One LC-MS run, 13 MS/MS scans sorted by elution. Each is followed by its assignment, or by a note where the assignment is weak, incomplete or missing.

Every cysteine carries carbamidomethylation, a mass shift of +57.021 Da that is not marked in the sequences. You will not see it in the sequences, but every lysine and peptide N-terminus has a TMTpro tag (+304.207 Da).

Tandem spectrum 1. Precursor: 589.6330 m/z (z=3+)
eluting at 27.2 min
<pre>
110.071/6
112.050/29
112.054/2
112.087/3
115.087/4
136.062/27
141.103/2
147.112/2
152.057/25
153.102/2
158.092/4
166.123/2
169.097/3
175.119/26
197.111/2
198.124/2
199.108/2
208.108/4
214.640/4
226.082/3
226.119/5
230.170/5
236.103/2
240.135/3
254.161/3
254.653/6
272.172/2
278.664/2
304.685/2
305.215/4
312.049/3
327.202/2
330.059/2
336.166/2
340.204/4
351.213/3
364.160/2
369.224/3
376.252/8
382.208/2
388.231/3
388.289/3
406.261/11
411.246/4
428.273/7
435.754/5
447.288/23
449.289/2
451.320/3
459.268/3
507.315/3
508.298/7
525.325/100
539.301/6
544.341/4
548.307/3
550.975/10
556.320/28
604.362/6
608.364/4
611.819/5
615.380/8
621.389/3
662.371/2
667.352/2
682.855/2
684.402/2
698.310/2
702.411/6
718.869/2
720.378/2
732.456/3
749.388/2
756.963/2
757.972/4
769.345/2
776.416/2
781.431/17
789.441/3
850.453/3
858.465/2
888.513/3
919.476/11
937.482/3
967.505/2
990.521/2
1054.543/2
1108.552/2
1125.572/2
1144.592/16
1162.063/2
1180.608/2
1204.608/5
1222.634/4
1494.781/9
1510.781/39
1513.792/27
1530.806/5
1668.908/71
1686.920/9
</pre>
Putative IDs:
1. AAPASSSNAT(+79.97)PPRR (near certain, 99%)
Peak identities: y4 at 525.325, y1 at 175.119, b2 at 447.288, b10-98 at 1144.592, b4 at 615.380, b1 at 376.252, y3 at 428.273, y4-17 at 508.298, y4-17^2 at 254.653, b5 at 702.411, y12-98^2 at 611.819, y3^2 at 214.640, b3 at 544.341, y12-98 at 1222.634, y5-98 at 608.364, y6-98^2 at 340.204, y3-17 at 411.246, intact tag at 305.215, y1-17 at 158.092, y4-18 at 507.315, imm R-17 at 112.087, internal-PPR at 351.213, internal-APA at 240.135, b6 at 789.441, y5-98^2 at 304.685, y9-98 at 967.505, b8 at 990.521, y11-98 at 1125.572, y10-98 at 1054.543, b5-18 at 684.402, b7-18 at 858.465

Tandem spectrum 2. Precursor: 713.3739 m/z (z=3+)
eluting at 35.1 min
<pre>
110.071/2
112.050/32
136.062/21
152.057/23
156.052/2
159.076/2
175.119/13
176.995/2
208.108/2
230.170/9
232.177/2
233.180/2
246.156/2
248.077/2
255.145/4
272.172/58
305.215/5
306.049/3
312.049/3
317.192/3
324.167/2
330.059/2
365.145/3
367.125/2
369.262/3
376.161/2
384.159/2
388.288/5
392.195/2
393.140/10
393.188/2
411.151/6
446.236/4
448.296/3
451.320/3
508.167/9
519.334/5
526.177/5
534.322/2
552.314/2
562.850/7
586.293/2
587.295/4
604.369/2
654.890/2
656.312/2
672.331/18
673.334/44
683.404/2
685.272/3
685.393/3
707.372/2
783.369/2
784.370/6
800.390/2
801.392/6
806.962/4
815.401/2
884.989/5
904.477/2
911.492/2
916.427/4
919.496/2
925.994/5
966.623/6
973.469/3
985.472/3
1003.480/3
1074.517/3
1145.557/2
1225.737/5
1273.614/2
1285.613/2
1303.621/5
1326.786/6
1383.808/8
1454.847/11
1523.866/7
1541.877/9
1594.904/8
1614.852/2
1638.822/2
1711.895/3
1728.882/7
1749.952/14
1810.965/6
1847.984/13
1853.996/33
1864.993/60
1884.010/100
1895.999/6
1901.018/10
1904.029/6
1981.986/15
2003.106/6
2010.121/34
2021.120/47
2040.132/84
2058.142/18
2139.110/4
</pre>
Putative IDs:
1. KGTAASTTGASASS(+79.97)PR (toss-up, 55%)
2. KGTAASTTGAS(+79.97)ASSPR (toss-up, 40%)
The fragments leave the site open.
Peak identities (best match): y2 at 272.172, y1 at 175.119, b10 at 1454.847, b11 at 1541.877, b9 at 1383.808, b12-18 at 1594.904, b11-18 at 1523.866, b6^2 at 562.850, b4 at 966.623, b8 at 1326.786, y15-98 at 1303.621, b14-98^2 at 884.989, b7 at 1225.737, b5^2 at 519.334, intact tag at 305.215, y2-17 at 255.145, b12^2 at 806.962, y11-98 at 1003.480, b3^2 at 448.296, b1^2 at 369.262, y12-98 at 1074.517, y13-98 at 1145.557, y9-98 at 815.401, b8-18^2 at 654.890, b7-18^2 at 604.369, y6-98 at 586.293, parent-18^3 at 707.372, b9-18^2 at 683.404

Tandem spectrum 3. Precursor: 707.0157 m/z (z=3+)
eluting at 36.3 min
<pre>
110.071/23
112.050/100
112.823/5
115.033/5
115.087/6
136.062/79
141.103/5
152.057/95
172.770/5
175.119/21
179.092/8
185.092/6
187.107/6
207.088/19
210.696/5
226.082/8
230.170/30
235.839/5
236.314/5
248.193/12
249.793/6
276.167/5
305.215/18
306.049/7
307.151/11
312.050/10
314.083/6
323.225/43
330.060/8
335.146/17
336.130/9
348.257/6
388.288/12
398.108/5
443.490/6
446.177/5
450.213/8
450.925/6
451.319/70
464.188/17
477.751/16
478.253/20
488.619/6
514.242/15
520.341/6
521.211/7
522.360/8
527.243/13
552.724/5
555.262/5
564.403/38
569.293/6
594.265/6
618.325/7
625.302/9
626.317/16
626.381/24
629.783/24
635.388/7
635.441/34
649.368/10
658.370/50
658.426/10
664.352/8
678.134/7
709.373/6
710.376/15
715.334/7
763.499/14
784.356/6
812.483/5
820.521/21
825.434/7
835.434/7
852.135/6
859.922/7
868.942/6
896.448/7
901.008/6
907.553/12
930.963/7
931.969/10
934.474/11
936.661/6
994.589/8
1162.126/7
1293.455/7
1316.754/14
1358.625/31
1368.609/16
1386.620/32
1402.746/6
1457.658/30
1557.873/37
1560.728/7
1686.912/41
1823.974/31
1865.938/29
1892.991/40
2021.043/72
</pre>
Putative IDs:
1. AGS(+79.97)HEGSDSSGGAALK (likely, 75%)
2. AGSHEGS(+79.97)DSSGGAALK (long shot, 25%)
The fragments leave the site open.
Peak identities (best match): y1 at 451.319, y2 at 564.403, y3 at 635.441, b13-98 at 1386.620, b14-98 at 1457.658, b11-98^2 at 629.783, imm H at 110.071, y6 at 820.521, intact tag at 305.215, b8-98^2 at 514.242, y5 at 763.499, y7 at 907.553, y8 at 994.589, y11-18^2 at 618.325, a1 at 348.257

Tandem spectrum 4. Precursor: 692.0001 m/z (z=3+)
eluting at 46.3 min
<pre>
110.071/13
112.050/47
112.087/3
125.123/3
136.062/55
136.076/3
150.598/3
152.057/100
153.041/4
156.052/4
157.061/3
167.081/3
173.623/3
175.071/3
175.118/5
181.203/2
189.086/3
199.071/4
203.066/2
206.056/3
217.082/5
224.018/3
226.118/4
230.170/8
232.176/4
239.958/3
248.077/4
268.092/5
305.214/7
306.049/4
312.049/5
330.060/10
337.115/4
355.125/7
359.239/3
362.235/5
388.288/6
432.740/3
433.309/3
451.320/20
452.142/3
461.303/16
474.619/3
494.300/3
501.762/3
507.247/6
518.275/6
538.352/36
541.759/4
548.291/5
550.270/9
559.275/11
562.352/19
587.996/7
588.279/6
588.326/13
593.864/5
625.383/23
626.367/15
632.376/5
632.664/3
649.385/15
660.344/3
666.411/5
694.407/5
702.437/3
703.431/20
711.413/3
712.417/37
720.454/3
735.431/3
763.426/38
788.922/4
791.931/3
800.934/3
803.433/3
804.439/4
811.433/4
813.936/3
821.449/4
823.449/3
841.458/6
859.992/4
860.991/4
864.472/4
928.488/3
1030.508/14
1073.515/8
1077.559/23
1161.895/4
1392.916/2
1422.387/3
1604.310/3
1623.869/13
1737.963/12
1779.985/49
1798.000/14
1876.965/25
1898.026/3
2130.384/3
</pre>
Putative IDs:
1. GVTSNTS(+79.97)DSESSSK (very likely, 95%)
Peak identities: b5 at 763.426, y4 at 712.417, y2 at 538.352, y3 at 625.383, y1 at 451.320, b3 at 562.352, b2 at 461.303, b4 at 649.385, intact tag at 305.214, y5 at 841.458, b1 at 362.235, y4-18 at 694.407, b6 at 864.472, y5-18 at 823.449, a2 at 433.309, y6 at 928.488, a5 at 735.431

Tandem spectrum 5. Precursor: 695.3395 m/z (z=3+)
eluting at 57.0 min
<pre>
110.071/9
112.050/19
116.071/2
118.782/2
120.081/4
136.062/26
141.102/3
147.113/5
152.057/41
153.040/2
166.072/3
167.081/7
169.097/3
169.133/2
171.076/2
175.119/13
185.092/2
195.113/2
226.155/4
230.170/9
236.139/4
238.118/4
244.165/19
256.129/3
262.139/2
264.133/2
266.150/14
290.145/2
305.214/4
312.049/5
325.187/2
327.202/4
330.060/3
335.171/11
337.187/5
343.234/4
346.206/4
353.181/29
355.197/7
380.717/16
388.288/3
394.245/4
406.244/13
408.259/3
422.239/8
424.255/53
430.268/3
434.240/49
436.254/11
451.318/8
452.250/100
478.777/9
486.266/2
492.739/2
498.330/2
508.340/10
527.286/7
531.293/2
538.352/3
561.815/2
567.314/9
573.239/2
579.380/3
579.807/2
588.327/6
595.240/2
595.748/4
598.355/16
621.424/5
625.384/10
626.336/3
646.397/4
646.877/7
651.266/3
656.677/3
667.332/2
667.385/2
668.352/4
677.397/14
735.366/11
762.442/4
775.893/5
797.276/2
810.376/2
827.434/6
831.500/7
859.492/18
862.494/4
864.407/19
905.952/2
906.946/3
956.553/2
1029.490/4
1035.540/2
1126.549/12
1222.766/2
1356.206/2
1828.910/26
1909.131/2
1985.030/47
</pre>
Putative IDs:
1. MPSDEPS(+79.97)PPHSSK (very likely, 90%)
Peak identities: b5 at 864.407, y5 at 859.492, b1 at 436.254, b4 at 735.366, y3 at 625.384, imm H at 110.071, y6^2 at 478.777, y1 at 451.318, y12-98^2 at 775.893, intact tag at 305.214, y4 at 762.442, y2 at 538.352, y9-98^2 at 626.336, a1 at 408.259, y8-98^2 at 561.815, y6 at 956.553

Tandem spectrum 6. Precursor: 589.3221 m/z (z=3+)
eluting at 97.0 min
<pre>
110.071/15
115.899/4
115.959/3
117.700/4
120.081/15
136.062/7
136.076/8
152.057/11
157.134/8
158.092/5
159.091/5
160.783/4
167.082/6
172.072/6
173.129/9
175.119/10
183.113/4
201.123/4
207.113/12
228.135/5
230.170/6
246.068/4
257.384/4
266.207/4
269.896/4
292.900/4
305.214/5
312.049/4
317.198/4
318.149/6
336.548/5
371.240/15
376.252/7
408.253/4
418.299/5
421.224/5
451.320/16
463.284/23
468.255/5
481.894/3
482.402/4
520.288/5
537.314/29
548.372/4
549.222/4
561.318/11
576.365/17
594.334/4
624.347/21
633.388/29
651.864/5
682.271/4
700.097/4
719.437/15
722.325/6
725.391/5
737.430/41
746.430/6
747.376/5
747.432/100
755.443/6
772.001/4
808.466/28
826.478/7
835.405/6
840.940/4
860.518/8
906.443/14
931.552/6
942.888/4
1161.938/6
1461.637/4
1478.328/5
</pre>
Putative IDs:
1. ASIGNIALSPS(+79.97)PVR (near certain, 98%)
Peak identities: b5 at 747.432, y7-98 at 737.430, y5-98 at 537.314, b4 at 633.388, y8-98 at 808.466, b2 at 463.284, y6-98 at 624.347, b3 at 576.365, y3 at 371.240, a5 at 719.437, y8 at 906.443, y1 at 175.119, internal-SI-28 at 173.129, b6 at 860.518, b1 at 376.252, b7 at 931.552, y7 at 835.405, internal-GN at 172.072, y5^2 at 318.149, y6 at 722.325, intact tag at 305.214, y1-17 at 158.092, internal-NI at 228.135, a3 at 548.372, internal-SI at 201.123, internal-SI-18 at 183.113

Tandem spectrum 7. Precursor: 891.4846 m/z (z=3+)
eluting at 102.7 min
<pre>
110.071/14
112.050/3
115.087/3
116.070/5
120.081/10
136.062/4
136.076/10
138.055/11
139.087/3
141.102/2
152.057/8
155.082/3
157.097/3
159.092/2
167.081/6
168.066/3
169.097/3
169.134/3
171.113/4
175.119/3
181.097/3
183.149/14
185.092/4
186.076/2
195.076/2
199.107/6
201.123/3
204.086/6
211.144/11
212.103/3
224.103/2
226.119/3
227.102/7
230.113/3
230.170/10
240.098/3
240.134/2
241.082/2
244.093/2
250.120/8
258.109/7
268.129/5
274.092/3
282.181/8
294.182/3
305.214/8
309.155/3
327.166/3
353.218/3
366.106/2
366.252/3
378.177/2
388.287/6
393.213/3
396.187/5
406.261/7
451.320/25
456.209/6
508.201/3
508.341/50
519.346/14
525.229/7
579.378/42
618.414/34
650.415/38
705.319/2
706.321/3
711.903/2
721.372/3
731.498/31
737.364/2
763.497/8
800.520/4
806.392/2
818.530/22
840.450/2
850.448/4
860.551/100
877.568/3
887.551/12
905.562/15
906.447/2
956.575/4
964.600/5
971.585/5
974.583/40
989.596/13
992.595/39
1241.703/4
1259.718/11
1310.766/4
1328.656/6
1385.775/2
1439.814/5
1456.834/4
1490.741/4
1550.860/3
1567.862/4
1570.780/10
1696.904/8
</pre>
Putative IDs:
1. TLVLSSSPTS(+79.97)PTQEPLAAGK (likely, 80%)
2. TLVLSSSPT(+79.97)SPTQEPLAAGK (long shot, 10%)
The fragments leave the site open.
Peak identities (best match): y6 at 860.551, y2 at 508.341, y3 at 579.378, b7-18 at 974.583, b7 at 992.595, y4 at 650.415, b3 at 618.414, b4 at 731.498, y1 at 451.320, b5 at 818.530, b6 at 905.562, b2 at 519.346, internal-PL-28 at 183.149, y7 at 989.596, b6-18 at 887.551, internal-PL at 211.144, b10-98 at 1259.718, internal-PLA at 282.181, intact tag at 305.214, y5 at 763.497, b1 at 406.261, internal-QE at 258.109, internal-EP at 227.102, internal-PTQE at 456.209, internal-SP-18 at 167.081, internal-PT at 199.107, a7 at 964.600, y7-18 at 971.585, internal-PT-28 at 171.113, b5-18 at 800.520, internal-SP at 185.092, internal-PT-18 at 181.097, internal-PLAA at 353.218, internal-LS at 201.123, a6 at 877.568, internal-PTQ at 327.166, internal-QE-18 at 240.098, internal-PTQ-18 at 309.155, internal-TQ-18 at 212.103, internal-TQ at 230.113, internal-SP-28 at 157.097, internal-PTS(+79.97) at 366.106

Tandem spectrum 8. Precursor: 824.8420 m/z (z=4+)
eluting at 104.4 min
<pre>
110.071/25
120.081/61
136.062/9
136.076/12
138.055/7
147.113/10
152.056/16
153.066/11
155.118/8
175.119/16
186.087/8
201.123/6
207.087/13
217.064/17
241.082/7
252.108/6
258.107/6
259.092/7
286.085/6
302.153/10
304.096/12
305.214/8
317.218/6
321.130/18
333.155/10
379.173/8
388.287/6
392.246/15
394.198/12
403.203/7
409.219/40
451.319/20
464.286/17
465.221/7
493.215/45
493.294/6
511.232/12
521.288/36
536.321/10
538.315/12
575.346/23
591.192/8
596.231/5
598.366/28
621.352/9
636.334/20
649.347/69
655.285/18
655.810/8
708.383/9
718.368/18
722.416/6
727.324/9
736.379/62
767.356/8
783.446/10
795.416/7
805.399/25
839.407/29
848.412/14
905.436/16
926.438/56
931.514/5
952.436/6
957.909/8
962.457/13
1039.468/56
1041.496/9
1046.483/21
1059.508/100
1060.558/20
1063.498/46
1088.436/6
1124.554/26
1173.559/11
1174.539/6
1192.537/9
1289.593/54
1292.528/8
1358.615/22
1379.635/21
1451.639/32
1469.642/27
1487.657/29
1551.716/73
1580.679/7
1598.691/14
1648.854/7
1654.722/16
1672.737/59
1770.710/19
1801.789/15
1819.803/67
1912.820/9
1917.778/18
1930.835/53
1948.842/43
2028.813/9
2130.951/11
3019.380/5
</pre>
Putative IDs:
1. SEQSS(+79.97)M(+15.99)SIEFGQES(+79.97)PEHSLAMDFSR (very likely, 90%)
2. SEQSSM(+15.99)S(+79.97)IEFGQES(+79.97)PEHSLAMDFSR (long shot, 5%)
The fragments leave the site open.
Peak identities (best match): b3 at 649.347, y16-98 at 1819.803, b4 at 736.379, imm F at 120.081, y15-98 at 1672.737, y8 at 926.438, b7-98 at 1039.468, y11 at 1289.593, y9 at 1063.498, y17-98 at 1948.842, y3 at 409.219, b2 at 521.288, y13-98 at 1487.657, y7 at 839.407, imm H at 110.071, b5-98 at 805.399, y12-98 at 1358.615, y15 at 1770.710, b4-18 at 718.368, y5 at 655.285, y16 at 1917.778, y1 at 175.119, b1 at 392.246, internal-FGQ at 333.155, a3 at 621.352, y17-18 at 2028.813, a4 at 708.383, y10 at 1192.537, intact tag at 305.214, internal-GQ at 186.087, internal-SLAM at 403.203, a2 at 493.294, internal-SI at 201.123, b6-98 at 952.436, internal-EQ at 258.107, y10-18 at 1174.539

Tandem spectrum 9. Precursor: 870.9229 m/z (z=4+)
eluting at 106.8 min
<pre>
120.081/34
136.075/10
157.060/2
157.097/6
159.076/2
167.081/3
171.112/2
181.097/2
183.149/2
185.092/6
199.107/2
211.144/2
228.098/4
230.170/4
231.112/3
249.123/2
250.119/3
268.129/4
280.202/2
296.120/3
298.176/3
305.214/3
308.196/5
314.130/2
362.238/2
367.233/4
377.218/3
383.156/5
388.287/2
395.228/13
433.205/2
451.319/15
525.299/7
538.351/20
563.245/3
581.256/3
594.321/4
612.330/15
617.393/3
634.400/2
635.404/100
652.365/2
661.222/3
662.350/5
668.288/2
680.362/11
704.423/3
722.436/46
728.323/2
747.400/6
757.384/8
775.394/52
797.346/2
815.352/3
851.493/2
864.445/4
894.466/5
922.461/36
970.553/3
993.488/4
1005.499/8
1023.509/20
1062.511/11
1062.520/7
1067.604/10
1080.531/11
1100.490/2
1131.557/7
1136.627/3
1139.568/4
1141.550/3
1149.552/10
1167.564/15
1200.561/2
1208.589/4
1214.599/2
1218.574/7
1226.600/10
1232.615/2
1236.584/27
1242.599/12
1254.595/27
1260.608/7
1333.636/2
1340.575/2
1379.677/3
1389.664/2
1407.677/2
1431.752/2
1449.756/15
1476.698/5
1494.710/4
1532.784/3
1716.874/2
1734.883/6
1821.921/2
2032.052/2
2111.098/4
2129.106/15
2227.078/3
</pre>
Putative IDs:
1. GYSYFTGSSPPLSPSTPSES(+79.97)PTFSPSK (likely, 80%)
2. GYSYFTGSSPPLSPSTPS(+79.97)ESPTFSPSK (long shot, 10%)
The fragments leave the site open.
Peak identities (best match): y3 at 635.404, b4 at 775.394, y4 at 722.436, b5 at 922.461, imm F at 120.081, b9 at 1254.595, b9-18 at 1236.584, y2 at 538.351, b6 at 1023.509, y18-98 at 2129.106, b3 at 612.330, b8 at 1167.564, y1 at 451.319, y11-98 at 1449.756, internal-SPPL at 395.228, b7 at 1080.531, a9 at 1226.600, y7 at 1067.604, b8-18 at 1149.552, imm Y at 136.075, b6-18 at 1005.499, b4-18 at 757.384, b7-18 at 1062.520, b2 at 525.299, internal-SP at 185.092, y14-98 at 1734.883, internal-SP-28 at 157.097, a4 at 747.400, internal-PPL at 308.196, a5 at 894.466, b3-18 at 594.321, a8 at 1139.568, internal-PLS at 298.176, internal-SP-18 at 167.081, y3-18 at 617.393, y6 at 970.553, y18 at 2227.078, y8-98 at 1136.627, intact tag at 305.214, internal-FT-18 at 231.112, y4-18 at 704.423, internal-TP-18 at 181.097, y17-98 at 2032.052, internal-TG at 159.076, b1 at 362.238, internal-TP at 199.107, internal-TP-28 at 171.112, internal-PL-28 at 183.149, y15-98 at 1821.921, internal-FT at 249.123, internal-PTFS at 433.205, b10-18 at 1333.636, internal-PL at 211.144, y5-18 at 851.493

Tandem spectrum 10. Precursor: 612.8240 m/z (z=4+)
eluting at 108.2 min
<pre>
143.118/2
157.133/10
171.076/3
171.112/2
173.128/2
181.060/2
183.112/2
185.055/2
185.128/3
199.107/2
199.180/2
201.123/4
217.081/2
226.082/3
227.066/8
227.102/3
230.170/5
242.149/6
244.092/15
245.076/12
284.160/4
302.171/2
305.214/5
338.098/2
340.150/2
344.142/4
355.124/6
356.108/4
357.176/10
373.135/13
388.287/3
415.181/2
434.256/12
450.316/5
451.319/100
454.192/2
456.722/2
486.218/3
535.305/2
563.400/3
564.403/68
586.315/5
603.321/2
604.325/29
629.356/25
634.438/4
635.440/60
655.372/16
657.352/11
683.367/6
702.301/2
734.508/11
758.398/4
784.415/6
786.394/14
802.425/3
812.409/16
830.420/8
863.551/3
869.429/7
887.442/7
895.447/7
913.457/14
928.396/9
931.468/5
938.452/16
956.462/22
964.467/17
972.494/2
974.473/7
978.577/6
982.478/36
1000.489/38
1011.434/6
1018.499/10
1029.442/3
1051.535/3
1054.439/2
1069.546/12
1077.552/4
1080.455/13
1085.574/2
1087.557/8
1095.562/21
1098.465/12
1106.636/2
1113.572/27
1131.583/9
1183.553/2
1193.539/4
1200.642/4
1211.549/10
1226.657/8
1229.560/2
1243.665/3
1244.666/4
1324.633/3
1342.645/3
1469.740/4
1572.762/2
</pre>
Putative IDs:
1. ETS(+79.97)PETSLIQDEVALK (near certain, 98%)
Peak identities: y1 at 451.319, y2 at 564.403, y3 at 635.440, b3-98 at 604.325, internal-QD at 244.092, internal-QDE at 373.135, b7-18 at 1098.465, internal-DE at 245.076, b1 at 434.256, y4 at 734.508, b7-98 at 1018.499, internal-AL-28 at 157.133, internal-IQD at 357.176, b8-18 at 1211.549, b5 at 928.396, b8-98 at 1131.583, b5-98 at 830.420, internal-DE-18 at 227.066, internal-IQ at 242.149, b6-18 at 1011.434, internal-QDE-18 at 355.124, y6 at 978.577, b6-98 at 931.468, intact tag at 305.214, internal-DEV at 344.142, internal-TSL-18 at 284.160, internal-SL at 201.123, b9-98 at 1244.666, y5 at 863.551, b9 at 1342.645, internal-IQDE at 486.218, b6 at 1029.442, b9-18 at 1324.633, internal-PE at 227.102, internal-AL at 185.128, internal-PE-28 at 199.107, b3 at 702.301, b2 at 535.305, internal-VA-28 at 143.118, internal-VA at 171.112, internal-DE-28 at 217.081, b8 at 1229.560, y7 at 1106.636, internal-SL-28 at 173.128, internal-TSL at 302.171, internal-SL-18 at 183.112, internal-PETS at 415.181

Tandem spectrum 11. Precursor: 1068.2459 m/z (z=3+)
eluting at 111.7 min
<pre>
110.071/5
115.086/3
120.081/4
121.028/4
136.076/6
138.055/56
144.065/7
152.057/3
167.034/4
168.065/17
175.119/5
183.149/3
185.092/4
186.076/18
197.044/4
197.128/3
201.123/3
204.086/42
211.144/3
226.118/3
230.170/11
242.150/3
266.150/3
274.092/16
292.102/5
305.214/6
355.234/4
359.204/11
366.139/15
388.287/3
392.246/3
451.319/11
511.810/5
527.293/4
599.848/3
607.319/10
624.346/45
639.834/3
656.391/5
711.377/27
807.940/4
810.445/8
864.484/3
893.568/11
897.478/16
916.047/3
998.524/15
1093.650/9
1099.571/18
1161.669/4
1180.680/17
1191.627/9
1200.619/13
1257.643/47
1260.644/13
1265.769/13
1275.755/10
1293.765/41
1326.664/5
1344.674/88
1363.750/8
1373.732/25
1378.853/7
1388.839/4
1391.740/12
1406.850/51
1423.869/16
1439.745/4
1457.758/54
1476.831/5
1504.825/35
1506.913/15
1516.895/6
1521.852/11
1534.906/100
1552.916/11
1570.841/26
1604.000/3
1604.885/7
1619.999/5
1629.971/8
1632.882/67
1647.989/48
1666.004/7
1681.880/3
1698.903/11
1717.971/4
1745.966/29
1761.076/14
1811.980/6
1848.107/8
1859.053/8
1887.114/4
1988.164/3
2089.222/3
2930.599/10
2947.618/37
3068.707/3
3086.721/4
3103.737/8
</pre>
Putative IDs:
1. SKS(+79.97)EASLLQLLSGTTTSVSPPAPSR (near certain, 98%)
Peak identities: b9-98 at 1534.906, y14 at 1344.674, b9 at 1632.882, y15 at 1457.758, b8-98 at 1406.850, b10-98 at 1647.989, y13 at 1257.643, y6 at 624.346, b7-98 at 1293.765, b8 at 1504.825, b10 at 1745.966, y7 at 711.377, y16 at 1570.841, b7-18 at 1373.732, y11 at 1099.571, b6-98 at 1180.680, y9 at 897.478, y10 at 998.524, b11-98 at 1761.076, y12 at 1200.619, b6-18 at 1260.644, b7 at 1391.740, y17 at 1698.903, y3 at 359.204, b3-98 at 893.568, y6-17 at 607.319, b5-98 at 1093.650, b5 at 1191.627, b12-98 at 1848.107, a7 at 1363.750, b11 at 1859.053, y8 at 810.445, a9 at 1604.885, intact tag at 305.214, y18 at 1811.980, y1 at 175.119, b4-98^2 at 511.810, y14-18 at 1326.664, a8 at 1476.831, a10 at 1717.971, y15-18 at 1439.745, y5 at 527.293, internal-SP at 185.092, b9-18^2 at 807.940, internal-LLQ at 355.234, internal-PPA at 266.150, b6^2 at 639.834, internal-LQ at 242.150, y17-17 at 1681.880, b1 at 392.246, b10-18^2 at 864.484, internal-SL at 201.123

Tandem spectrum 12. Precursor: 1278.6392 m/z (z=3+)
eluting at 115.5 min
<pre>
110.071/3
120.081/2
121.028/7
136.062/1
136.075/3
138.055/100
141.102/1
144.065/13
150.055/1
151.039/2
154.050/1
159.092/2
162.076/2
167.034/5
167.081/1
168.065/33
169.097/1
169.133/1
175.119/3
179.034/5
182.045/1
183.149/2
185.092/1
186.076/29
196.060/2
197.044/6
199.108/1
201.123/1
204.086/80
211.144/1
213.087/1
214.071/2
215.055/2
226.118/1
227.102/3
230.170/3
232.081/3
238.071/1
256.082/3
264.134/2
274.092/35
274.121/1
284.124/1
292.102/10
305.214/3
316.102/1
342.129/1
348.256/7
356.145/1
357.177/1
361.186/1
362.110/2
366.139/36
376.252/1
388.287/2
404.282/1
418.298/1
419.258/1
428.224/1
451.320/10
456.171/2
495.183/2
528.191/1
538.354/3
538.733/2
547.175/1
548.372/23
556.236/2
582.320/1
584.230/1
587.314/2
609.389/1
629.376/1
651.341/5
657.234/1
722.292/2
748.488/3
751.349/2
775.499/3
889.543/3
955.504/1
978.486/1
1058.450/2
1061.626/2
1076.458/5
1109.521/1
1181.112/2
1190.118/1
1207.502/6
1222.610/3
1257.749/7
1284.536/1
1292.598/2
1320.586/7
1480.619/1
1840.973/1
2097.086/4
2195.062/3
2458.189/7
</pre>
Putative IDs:
1. NYS(+79.97)PTEMICISSLLPEGGDGAPVTANGGLPK (very likely, 90%)
Peak identities: y2 at 548.372, y1 at 451.320, y10 at 1257.749, b8 at 1320.586, b7 at 1207.502, b6 at 1076.458, b3-98 at 651.341, intact tag at 305.214, y5 at 775.499, b8-98 at 1222.610, imm Y at 136.075, y6 at 889.543, b6-18 at 1058.450, y8 at 1061.626, a8 at 1292.598, b1 at 419.258, b6-98 at 978.486, b7-98 at 1109.521, b9 at 1480.619, b2 at 582.320, y17 at 1840.973, y10^2 at 629.376

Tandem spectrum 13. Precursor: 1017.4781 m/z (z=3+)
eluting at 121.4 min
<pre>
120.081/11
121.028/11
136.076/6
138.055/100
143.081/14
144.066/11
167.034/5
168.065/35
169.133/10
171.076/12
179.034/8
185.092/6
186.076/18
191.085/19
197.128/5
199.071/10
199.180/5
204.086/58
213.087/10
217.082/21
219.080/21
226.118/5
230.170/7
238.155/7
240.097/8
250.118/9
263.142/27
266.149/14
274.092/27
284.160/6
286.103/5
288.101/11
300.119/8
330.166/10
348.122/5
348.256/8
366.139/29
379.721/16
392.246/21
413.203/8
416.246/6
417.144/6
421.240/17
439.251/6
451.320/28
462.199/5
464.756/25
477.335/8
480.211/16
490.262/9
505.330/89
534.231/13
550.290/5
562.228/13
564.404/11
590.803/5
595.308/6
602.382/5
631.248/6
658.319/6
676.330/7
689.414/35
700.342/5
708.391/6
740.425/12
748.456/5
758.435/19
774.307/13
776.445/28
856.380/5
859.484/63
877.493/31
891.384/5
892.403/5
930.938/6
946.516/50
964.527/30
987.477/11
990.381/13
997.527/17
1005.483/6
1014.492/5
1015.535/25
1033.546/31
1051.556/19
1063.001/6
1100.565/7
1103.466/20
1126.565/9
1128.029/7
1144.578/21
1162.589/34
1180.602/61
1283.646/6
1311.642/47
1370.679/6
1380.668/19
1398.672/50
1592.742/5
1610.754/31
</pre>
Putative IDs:
1. SLPSSTSSEMSPDPTS(+79.97)PVSEILSSML (likely, 70%)
2. SLPSSTSSEMSPDPTSPVS(+79.97)EILSSML (long shot, 20%)
The fragments leave the site open.
Peak identities (best match): b2 at 505.330, b6-18 at 859.484, b9 at 1180.602, b7-18 at 946.516, b11 at 1398.672, b10 at 1311.642, b4 at 689.414, b9-18 at 1162.589, b6 at 877.493, b13 at 1610.754, b8-18 at 1033.546, b7 at 964.527, b5 at 776.445, y2 at 263.142, internal-MS at 219.080, b1 at 392.246, internal-SE at 217.082, b5-18 at 758.435, internal-MS-28 at 191.085, b8 at 1051.556, b11-18 at 1380.668, internal-PVS-18 at 266.149, internal-PTS(+79.97)PV at 562.228, internal-PV-28 at 169.133, internal-PD at 213.087, internal-SEI at 330.166, internal-SE-18 at 199.071, a2 at 477.335, internal-PVSE at 413.203, internal-SPD at 300.119, internal-PVS at 284.160, a10 at 1283.646, internal-PS at 185.092, a11 at 1370.679, y5 at 550.290, internal-PV at 197.128, b13-18 at 1592.742, a5 at 748.456, internal-SEM at 348.122, b3 at 602.382

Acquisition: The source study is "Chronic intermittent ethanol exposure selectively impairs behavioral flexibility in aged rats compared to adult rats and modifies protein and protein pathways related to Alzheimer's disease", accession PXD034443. In terms of species, the sample is from Rattus norvegicus. Conditions of this sample: material: hippocampus; time: young adult (8 weeks old at start); extract: phosphopeptide enrichment; tmt mix: ethanol gavage and water gavage rats; fraction: 10. Proteins were subjected to digestion with trypsin. The mass spectrometer used for acquisition was Q Exactive HF.